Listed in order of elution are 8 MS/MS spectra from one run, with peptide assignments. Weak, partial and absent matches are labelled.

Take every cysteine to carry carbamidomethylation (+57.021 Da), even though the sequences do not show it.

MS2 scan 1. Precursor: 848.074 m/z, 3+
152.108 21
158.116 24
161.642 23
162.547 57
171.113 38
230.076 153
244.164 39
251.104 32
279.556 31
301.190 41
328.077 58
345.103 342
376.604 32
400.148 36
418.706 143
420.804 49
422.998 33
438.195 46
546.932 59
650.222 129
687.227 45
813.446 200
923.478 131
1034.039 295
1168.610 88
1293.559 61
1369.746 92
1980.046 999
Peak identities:
- 244.164: y2
- 813.446: y7
- 1168.610: y10
- 1980.046: y18
- 1034.039: y19(2+)
- 230.076: b2
- 345.103: b3
- 923.478: y8-18
- 328.077: b3-17
Call: DNDMSPSNN[Deamidated]VVSIQVQPTENKPK
Conf.: very low, 25%
Next best: DNDMSPSN[Deamidated]NVVSIQVQPTENKPK, very low, 25%; DNDMSPSNNVVSIQ[Deamidated]VQPTENKPK, very low, 15%; DNDMSPSNNVVSIQVQ[Deamidated]PTENKPK, very low, 15%
The fragments leave the site open.
Measured neutral mass: 2541.200 Da

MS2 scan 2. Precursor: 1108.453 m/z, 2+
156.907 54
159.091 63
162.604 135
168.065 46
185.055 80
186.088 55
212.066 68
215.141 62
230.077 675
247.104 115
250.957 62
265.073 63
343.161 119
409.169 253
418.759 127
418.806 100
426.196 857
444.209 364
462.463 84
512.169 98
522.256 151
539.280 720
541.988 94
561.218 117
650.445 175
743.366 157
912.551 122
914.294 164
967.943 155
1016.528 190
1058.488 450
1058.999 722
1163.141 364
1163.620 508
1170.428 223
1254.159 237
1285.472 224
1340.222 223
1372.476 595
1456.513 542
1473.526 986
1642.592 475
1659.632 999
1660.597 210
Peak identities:
- 247.104: y2
- 561.218: y6
- 914.294: y9
- 1170.428: y11
- 1285.472: y12
- 1372.476: y13
- 1473.526: y14
- 1659.632: y15
- 230.077: b2
- 343.161: b3
- 444.209: b4
- 743.366: b6
- 1456.513: y14-17
- 1642.592: y15-17
- 212.066: b2-18
- 426.196: b4-18
- 539.280: b5-18
- 186.088: int(AN)
- 215.141: int(LT)
- 159.091: immonium W
Call: DNLTLWTSDQQDSEAGDANN, carrying a sodium ion in place of a proton (+21.982 Da) at an undetermined site
Conf.: high, 90%
Measured neutral mass: 2214.891 Da

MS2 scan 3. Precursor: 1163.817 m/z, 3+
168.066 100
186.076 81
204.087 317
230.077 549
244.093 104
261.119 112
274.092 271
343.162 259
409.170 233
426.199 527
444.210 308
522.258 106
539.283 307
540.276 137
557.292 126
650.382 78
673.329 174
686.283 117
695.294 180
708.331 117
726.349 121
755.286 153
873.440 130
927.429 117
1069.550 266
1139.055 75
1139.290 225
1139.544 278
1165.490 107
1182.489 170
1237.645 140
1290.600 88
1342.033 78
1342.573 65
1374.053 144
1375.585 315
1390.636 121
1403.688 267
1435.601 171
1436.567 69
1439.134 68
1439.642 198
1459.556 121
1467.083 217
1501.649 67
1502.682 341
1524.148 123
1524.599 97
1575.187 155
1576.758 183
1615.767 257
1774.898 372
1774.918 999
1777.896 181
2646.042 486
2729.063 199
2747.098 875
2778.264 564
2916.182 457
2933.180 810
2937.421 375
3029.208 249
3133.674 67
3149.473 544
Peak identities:
- 261.119: y2
- 755.286: y6
- 1182.489: y10
- 1439.642: y12
- 2646.042: y23
- 2747.098: y24
- 1374.053: y24(2+)
- 2933.180: y25
- 1467.083: y25(2+)
- 230.077: b2
- 343.162: b3
- 444.210: b4
- 557.292: b5
- 244.093: y2-17
- 2729.063: y24-18
- 2916.182: y25-17
- 3029.208: y26-17
- 426.199: b4-18
- 539.283: b5-18
- 540.276: b5-17
- 726.349: b6-17
Call: DNLTLWTSDM[Oxidation]QGDGEEQNKEALQDVEDENQ with a sodium ion in place of a proton (+21.982 Da) (unlocalised)
Conf.: low, 40%
Measured neutral mass: 3488.429 Da

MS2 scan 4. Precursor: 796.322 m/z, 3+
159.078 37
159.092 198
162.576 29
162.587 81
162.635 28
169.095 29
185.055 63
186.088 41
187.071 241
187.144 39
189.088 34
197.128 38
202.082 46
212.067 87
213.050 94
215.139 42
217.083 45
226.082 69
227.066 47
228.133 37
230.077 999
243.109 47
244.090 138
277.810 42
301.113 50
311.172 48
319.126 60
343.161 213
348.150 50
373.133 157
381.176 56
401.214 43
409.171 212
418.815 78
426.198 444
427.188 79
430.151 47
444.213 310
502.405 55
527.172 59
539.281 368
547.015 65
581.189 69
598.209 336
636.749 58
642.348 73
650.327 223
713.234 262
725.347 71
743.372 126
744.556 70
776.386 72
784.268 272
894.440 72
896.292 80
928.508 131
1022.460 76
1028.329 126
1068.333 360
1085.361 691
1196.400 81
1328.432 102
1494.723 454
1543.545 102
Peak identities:
- 319.126: y3
- 527.172: y5
- 598.209: y6
- 713.234: y7
- 784.268: y8
- 1028.329: y10
- 1085.361: y11
- 1543.545: y15
- 230.077: b2
- 343.161: b3
- 444.213: b4
- 743.372: b6
- 244.090: y2-18
- 301.113: y3-18
- 581.189: y6-17
- 896.292: y9-17
- 1068.333: y11-17
- 1196.400: y12-17
- 212.067: b2-18
- 213.050: b2-17
- 426.198: b4-18
- 427.188: b4-17
- 539.281: b5-18
- 202.082: a2
- 159.078: int(AD-28)
- 186.088: int(QG)
- 187.071: int(AD)
- 187.144: int(LT-28)
- 189.088: int(TS)
- 197.128: int(LT-18)
- 215.139: int(LT)
- 217.083: int(SE)
- 228.133: int(NL)
- 243.109: int(NQ)
- 373.133: int(GDEA)
- 159.092: immonium W
Call: DNLTLWTSENQGDEADAGEGEN with a sodium ion in place of a proton (+21.982 Da); the site is not settled
Conf.: high, 90%
From protein: 14-3-3 protein beta/alpha-A (LOC113050233, A0A6P6K944); Measured neutral mass: 2385.944 Da

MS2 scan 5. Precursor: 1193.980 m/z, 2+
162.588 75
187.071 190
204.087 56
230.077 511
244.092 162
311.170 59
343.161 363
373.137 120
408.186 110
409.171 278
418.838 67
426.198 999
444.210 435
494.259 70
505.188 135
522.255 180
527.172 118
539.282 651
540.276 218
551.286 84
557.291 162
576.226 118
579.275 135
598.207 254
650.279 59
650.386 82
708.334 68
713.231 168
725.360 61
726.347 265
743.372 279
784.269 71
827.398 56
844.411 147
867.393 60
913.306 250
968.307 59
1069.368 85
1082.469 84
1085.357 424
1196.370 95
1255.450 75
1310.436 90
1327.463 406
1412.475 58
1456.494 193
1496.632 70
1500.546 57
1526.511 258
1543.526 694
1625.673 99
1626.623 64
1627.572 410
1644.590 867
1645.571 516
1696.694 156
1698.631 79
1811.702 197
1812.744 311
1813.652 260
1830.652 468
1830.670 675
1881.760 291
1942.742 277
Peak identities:
- 505.188: y5
- 576.226: y6
- 713.231: y7
- 784.269: y8
- 913.306: y9
- 1085.357: y11
- 1327.463: y13
- 1456.494: y14
- 1543.526: y15
- 1644.590: y16
- 1830.670: y17
- 230.077: b2
- 343.161: b3
- 444.210: b4
- 557.291: b5
- 743.372: b6
- 844.411: b7
- 1811.702: b16
- 244.092: y2-18
- 1310.436: y13-17
- 1526.511: y15-17
- 1627.572: y16-17
- 1813.652: y17-17
- 426.198: b4-18
- 539.282: b5-18
- 540.276: b5-17
- 725.360: b6-18
- 726.347: b6-17
- 827.398: b7-17
- 187.071: int(GE)
- 373.137: int(GDEA)
Call: DNLTLWTSENQGDEADAGEGEN plus a sodium ion in place of a proton (+21.982 Da), site not determined
Conf.: high, 90%
From protein: 14-3-3 protein beta/alpha-A (LOC113050233, A0A6P6K944); Measured neutral mass: 2385.945 Da

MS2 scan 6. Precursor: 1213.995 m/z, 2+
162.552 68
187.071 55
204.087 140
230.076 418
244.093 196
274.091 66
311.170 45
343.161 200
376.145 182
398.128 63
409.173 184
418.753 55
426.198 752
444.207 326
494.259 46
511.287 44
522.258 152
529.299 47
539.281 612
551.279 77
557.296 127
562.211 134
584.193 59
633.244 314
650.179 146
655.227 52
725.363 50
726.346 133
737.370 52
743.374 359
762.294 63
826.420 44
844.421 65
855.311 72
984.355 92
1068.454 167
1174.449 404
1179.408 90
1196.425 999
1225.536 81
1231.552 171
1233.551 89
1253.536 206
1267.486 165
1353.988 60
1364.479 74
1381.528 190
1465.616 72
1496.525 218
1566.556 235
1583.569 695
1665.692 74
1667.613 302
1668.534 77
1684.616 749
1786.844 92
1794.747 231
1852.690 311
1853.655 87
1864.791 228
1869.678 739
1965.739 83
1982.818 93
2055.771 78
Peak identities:
- 376.145: y4
- 562.211: y6
- 633.244: y7
- 762.294: y8
- 984.355: y10
- 1196.425: y12
- 1267.486: y13
- 1381.528: y14
- 1496.525: y15
- 1583.569: y16
- 1684.616: y17
- 230.076: b2
- 343.161: b3
- 444.207: b4
- 557.296: b5
- 743.374: b6
- 844.421: b7
- 1231.552: b11
- 1665.692: b15
- 1794.747: b16
- 244.093: y2-18
- 1179.408: y12-17
- 1364.479: y14-17
- 1566.556: y16-17
- 1667.613: y17-17
- 1852.690: y18-18
- 1853.655: y18-17
- 1965.739: y19-18
- 426.198: b4-18
- 539.281: b5-18
- 725.363: b6-18
- 726.346: b6-17
- 826.420: b7-18
- 529.299: a5
- 187.071: int(GE)
Call: DNLTLWTSDNAPDEAEAGEGGEN with a sodium ion in place of a proton (+21.982 Da) (unlocalised)
Conf.: high, 90%
From protein: 14-3-3 protein zeta/delta (ywhaqb, A0A6P6LLK3); Measured neutral mass: 2425.975 Da

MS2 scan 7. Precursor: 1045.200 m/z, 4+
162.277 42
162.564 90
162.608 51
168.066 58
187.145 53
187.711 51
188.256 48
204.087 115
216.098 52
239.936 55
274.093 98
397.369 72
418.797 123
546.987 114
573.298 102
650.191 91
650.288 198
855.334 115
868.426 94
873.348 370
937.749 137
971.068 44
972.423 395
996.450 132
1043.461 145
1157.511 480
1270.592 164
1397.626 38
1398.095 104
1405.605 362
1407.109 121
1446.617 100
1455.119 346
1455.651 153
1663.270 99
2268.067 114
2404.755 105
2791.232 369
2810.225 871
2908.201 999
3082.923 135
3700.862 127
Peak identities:
- 573.298: y5
- 2810.225: y26
- 1405.605: y26(2+)
- 873.348: b7
- 972.423: b8
- 1043.461: b9
- 1157.511: b10
- 1270.592: b11
- 855.334: b7-18
Call: RLS[Phospho]DSSFVANLPNGYMMDLQRPSSSSSSSSPAS[Phospho]PATER with an M+1 precursor
Conf.: very low, 15%
Next best: RLSDS[Phospho]SFVANLPNGYMMDLQRPSSSSSSSSPAS[Phospho]PATER with an M+1 precursor, very low, 15%; RLS[Phospho]DSSFVANLPNGYMMDLQRPSSSSSSSS[Phospho]PASPATER with an M+1 precursor, very low, 5%
The fragments leave the site open.
Measured neutral mass: 4176.771 Da (M+1 peak)

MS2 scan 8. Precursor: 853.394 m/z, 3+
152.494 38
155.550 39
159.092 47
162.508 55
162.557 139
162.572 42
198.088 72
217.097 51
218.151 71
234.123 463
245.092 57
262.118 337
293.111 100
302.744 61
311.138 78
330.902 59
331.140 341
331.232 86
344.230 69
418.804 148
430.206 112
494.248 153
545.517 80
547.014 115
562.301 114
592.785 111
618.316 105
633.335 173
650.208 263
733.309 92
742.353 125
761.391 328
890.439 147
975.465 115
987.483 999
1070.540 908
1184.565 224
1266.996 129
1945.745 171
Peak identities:
- 218.151: y2
- 331.232: y3
- 562.301: y5
- 633.335: y6
- 761.391: y7
- 890.439: y8
- 987.483: y9
- 494.248: y9(2+)
- 262.118: b2
- 1070.540: y10-98
- 1184.565: y11-98
- 592.785: y11-98(2+)
- 245.092: b2-17
- 331.140: b3-18
- 430.206: b4-18
- 234.123: a2
- 293.111: int(YE)
- 311.138: int(FY)
Call: NFSVFYYEILNT[Phospho]PEQACALAK
Conf.: moderate, 80%
Next best: NFS[Phospho]VFYYEILNTPEQACALAK, very low, 15%
The fragments leave the site open.
Measured neutral mass: 2557.160 Da

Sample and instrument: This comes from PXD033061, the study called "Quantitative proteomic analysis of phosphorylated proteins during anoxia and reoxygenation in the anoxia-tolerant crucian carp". The sample was taken from Carassius carassius. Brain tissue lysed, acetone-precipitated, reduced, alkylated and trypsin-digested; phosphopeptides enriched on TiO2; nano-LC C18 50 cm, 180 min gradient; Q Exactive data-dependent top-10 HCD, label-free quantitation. Sample conditions: material: brain; extract: phosphopeptides (TiO2 enrichment). Proteins were subjected to digestion with trypsin. Acquisition instrument: Q Exactive.